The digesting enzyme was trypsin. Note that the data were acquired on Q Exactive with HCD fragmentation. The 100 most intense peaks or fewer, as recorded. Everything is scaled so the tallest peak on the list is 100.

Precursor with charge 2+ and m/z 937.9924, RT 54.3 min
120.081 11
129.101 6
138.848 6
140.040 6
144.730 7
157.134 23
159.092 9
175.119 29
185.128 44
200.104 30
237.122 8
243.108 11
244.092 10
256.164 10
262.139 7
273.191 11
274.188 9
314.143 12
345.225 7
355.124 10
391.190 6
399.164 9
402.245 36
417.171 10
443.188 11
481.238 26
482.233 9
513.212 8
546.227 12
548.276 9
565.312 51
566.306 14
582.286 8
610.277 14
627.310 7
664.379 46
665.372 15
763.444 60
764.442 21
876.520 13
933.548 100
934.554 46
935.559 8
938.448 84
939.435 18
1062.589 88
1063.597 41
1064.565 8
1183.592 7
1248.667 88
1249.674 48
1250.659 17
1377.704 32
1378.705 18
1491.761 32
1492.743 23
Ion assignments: a2+ at 157.134, imm(W) at 159.092, y1+ at 175.119, b2+ at 185.128, int AQ at 200.104, int QN at 243.108, int NE at 244.092, b3+ at 256.164, y2+ at 274.188, int AQN at 314.143, y3+ at 345.225, y4+ at 402.245, int AQNE at 443.188, b5-NH3+ at 481.238, y5-NH3+ at 548.276, y5+ at 565.312, b6-NH3+ at 610.277, b6+ at 627.310, y6+ at 664.379, y7+ at 763.444, y7+ M+1 at 764.442, y8+ at 876.520, y9+ at 933.548, y9+ M+1 at 934.554, y9+ M+2 at 935.559, y10+ at 1062.589, y10+ M+1 at 1063.597, y11+ at 1248.667, y11+ M+1 at 1249.674, y12+ at 1377.704, y12+ M+1 at 1378.705, y13+ at 1491.761
Suggested sequence: LAAQNEWEGLVVYGAVR (50%); alternatively LAAQNEWEGIVVYGAVR (50%)